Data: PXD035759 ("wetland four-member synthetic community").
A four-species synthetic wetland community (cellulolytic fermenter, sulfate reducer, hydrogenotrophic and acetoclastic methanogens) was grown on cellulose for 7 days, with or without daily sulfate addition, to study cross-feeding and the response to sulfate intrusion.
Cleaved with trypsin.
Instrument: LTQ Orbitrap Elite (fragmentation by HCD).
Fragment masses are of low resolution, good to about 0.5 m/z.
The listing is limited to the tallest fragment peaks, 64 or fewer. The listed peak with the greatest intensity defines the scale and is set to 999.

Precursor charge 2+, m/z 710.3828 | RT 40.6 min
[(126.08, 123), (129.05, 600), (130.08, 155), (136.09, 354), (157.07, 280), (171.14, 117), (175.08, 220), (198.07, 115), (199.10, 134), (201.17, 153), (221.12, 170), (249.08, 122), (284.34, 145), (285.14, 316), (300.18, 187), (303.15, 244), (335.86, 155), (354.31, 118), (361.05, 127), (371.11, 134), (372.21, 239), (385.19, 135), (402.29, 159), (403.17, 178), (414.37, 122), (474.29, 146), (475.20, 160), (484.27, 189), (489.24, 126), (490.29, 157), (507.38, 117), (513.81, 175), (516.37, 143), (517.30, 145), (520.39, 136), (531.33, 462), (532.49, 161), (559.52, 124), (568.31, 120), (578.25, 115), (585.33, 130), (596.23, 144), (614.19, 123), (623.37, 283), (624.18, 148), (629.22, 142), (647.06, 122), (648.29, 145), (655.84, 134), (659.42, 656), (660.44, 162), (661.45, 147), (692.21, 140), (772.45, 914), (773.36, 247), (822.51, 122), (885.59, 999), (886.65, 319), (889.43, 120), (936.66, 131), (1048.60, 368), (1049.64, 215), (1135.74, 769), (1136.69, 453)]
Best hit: GVQSYLLQEVQR
Estimated confidence: very high, 99%
Calculated monoisotopic mass: 1418.7518 Da | Bonds covered: 10 of 11 | Observed mass: 1418.751 Da | Residues whose order the peaks leave open: G1-V2
Peaks accounted for: 129.05 is a2 | 136.09 is imm(Y) | 157.07 is b2 | 175.08 is y1 | 285.14 is b3 | 303.15 is y2 | 372.21 is b4 | 385.19 is y3-NH3 | 402.29 is y3 | 517.30 is b5-H2O | 531.33 is y4 | 532.49 is y4 13C | 568.31 is y9(2+) | 648.29 is b6 | 659.42 is y5 | 660.44 is y5 13C | 772.45 is y6 | 773.36 is y6 13C | 885.59 is y7 | 886.65 is y7 13C | 889.43 is b8 | 1048.60 is y8 | 1049.64 is y8 13C | 1135.74 is y9 | 1136.69 is y9 13C